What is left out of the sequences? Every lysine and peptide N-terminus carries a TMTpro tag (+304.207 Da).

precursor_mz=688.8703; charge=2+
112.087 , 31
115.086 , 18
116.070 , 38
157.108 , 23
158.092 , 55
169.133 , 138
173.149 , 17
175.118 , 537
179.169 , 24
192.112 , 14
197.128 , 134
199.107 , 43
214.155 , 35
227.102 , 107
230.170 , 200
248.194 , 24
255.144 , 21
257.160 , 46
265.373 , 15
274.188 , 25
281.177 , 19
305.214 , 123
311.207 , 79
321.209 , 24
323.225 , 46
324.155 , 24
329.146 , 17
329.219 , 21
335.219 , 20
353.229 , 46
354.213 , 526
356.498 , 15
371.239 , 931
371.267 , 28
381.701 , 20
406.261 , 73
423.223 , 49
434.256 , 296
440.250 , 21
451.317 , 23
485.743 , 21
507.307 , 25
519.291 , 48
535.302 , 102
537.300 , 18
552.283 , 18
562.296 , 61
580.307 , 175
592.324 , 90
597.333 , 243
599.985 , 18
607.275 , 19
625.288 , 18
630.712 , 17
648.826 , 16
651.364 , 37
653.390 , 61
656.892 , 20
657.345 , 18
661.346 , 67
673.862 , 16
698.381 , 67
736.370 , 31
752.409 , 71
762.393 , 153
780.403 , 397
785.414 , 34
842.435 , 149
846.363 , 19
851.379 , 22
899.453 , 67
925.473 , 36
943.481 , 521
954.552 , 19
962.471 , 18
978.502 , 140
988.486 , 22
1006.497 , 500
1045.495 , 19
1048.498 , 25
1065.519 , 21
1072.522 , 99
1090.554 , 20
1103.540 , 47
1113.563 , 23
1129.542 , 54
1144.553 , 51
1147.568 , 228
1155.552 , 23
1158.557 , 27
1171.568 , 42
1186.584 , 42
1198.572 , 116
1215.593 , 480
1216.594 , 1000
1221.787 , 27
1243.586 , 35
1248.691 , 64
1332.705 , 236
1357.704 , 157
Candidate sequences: {"ETGSTPEPVR": "99%"}
Modifications: only the fixed ones
Chemical formula: C52[13C]7H98N14[15N]2O21
Precursor error: -0.5 ppm
Share of listed intensity explained: 60%
Bonds covered: 8 of 9
Protein: Kinase (Itpkb, B2RXC2)
Species: Mus musculus
Measured neutral mass: 1375.726 Da
What each peak is:
112.09	immonium R-NH3
157.11	y1-H2O
158.09	y1-NH3
169.13	int PV-CO
175.12	y1
197.13	int PV
199.11	int TP
227.10	int PE
257.16	y2-NH3
274.19	y2
305.21	whole tag
324.16	int PEP
353.23	y3-H2O
354.21	y3-NH3
371.24	y3
406.26	a1
423.22	int PEPV
434.26	b1
507.31	a2
535.30	b2
580.31	y5-NH3
592.32	b3
597.33	y5
661.35	b4-H2O
698.38	y6
752.41	a5
762.39	b5-H2O
780.40	b5
785.41	y7
842.44	y8
925.47	y9-H2O
943.48	y9
978.50	a7
988.49	b7-H2O
1006.50	b7
1103.54	b8

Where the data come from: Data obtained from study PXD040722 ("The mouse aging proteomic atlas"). The origin of the sample is Mus musculus. Recorded for this sample: strain: C57BL/6J; genotype: wild type; mixed in run: ages 6, 15, 24 and 30 months. The sample was digested using trypsin. Instrument | Orbitrap Fusion Lumos.